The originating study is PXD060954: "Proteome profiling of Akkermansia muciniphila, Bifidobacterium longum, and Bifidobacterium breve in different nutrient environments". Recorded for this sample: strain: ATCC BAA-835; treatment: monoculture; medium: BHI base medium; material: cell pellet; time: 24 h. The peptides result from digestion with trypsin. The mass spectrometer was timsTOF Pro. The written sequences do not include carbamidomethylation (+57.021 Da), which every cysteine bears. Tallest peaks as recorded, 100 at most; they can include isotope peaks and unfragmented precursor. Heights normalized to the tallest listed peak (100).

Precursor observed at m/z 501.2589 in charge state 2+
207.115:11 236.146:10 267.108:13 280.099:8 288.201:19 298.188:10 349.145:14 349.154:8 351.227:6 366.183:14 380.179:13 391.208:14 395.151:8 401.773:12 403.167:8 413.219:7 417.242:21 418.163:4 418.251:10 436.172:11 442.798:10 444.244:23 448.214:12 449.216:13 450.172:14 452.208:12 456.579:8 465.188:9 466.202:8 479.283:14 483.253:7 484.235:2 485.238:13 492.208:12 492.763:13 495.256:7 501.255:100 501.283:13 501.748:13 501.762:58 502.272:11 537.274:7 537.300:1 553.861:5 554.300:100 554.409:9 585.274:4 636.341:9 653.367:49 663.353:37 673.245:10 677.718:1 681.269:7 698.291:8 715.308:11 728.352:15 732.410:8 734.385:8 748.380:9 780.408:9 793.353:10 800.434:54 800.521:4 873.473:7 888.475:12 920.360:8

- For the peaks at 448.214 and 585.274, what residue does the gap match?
  The difference is 137.060, which corresponds to histidine (H), residue mass 137.059.

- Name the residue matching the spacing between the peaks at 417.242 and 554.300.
  Subtraction gives 137.058, which matches the residue mass of histidine (H) (137.059).

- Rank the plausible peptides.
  {"NSFVHEIR": "99%"}

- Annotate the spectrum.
  288.201 (y2+), 349.145 (b3+), 417.242 (y3+), 448.214 (b4+), 501.255 (p++), 537.274 (y4-NH3+), 554.300 (y4+), 585.274 (b5+), 636.341 (y5-NH3+), 653.367 (y5+), 800.434 (y6+)

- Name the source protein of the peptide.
  Schlafen group 3-like DNA/RNA helicase domain-containing protein (Amuc_1858, B2UN61), residues 40 to 47.

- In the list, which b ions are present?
  b3, b4 and b5.

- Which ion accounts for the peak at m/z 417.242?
  The ion y3+ accounts for m/z 417.242: the last 3 residues (EIR), charge 1+.

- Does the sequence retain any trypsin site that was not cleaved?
  Missed sites: 0.